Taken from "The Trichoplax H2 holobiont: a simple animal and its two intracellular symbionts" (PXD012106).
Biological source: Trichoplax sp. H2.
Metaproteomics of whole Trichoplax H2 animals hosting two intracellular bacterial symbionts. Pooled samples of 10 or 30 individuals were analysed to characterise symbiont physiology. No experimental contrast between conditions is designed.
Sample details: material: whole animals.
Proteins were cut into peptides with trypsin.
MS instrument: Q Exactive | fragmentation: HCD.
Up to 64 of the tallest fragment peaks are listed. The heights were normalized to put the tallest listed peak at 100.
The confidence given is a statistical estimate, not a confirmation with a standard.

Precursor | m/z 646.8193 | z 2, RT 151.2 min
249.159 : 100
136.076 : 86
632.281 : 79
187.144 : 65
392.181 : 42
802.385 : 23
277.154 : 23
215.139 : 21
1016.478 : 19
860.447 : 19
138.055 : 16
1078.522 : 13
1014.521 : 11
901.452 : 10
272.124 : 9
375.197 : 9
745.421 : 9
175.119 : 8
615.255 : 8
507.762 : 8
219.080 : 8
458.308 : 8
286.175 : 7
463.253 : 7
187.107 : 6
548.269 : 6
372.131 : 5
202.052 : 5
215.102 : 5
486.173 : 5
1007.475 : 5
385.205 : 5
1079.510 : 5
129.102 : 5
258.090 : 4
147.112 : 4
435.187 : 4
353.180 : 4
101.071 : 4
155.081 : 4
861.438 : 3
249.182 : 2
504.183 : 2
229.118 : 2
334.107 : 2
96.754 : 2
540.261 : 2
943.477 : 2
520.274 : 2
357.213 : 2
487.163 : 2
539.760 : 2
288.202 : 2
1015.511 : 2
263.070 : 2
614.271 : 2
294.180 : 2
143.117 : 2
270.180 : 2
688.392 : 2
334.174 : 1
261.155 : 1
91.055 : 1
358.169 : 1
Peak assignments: 147.112 y_1 +K, 261.155 y_2 +N, 375.197 y_3 +N, 632.281 y_5 +PC(cam), 802.385 y_7 +GI, 901.452 y_8 +V, 1016.478 y_9 +D, 277.154 b_2 +YI, 392.181 b_3 +D, 548.269 b_5 +VG, 129.102 y_1-H2O, 358.169 y_3-NH3, 615.255 y_5-NH3, 249.159 a_2, 520.274 a_5, 187.107 int DV-CO, 215.102 int DV, 229.118 int ID, 258.090 int PC(cam), 270.180 int VGI, 272.124 int DVG, 372.131 int PC(cam)N, 385.205 int IDVG, 486.173 int PC(cam)NN, 136.076 immonium Y
Putative IDs:
- YIDVGIPC(cam)NNK (0.99)
Monoisotopic mass: 1291.6231 Da | Error: +0.8 ppm | Cleavages seen: 8 of 10 | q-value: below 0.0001 | Order taken from the database: Y1-I2, P7-C8